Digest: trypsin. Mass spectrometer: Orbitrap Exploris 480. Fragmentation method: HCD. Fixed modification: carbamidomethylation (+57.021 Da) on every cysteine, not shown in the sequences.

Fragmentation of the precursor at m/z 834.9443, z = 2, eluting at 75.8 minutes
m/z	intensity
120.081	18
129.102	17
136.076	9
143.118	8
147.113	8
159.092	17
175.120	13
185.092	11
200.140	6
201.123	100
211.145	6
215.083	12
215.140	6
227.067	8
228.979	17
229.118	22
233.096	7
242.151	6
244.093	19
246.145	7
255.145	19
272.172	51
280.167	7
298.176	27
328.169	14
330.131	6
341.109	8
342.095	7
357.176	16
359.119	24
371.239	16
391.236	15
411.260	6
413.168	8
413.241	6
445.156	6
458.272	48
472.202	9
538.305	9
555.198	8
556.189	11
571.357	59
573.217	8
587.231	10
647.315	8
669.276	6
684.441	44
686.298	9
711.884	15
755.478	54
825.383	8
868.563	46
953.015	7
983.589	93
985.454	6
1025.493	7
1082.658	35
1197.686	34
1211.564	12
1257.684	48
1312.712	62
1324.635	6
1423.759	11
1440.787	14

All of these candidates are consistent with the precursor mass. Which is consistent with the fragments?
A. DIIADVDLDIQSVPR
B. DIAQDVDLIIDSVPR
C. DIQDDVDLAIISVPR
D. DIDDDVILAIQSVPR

C, that is, DIQDDVDLAIISVPR.

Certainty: 99%
Peak annotations: 175.120 y1, 272.172 y2, 371.239 y3, 458.272 y4, 571.357 y5, 684.441 y6, 755.478 y7, 868.563 y8, 983.589 y9, 1082.658 y10, 1197.686 y11, 1312.712 y12, 229.118 b2, 357.176 b3, 472.202 b4, 587.231 b5, 686.298 b6, 985.454 b9, 255.145 y2-17, 711.884 y13-18(2+), 669.276 b6-17, 201.123 a2, 242.151 int. IQ, 244.093 int. QD, 330.131 int. DDV, 359.119 int. QDD, 413.241 int. DLAI, 445.156 int. DDVD
Apparently also in the isolation window: MTLLDASIGDDFPFK (2+), giving 147.113 y1, 233.096 b2, 391.236 y3, 538.305 y4, 825.383 y7, 1025.493 y9, 1211.564 y11, 1324.635 y12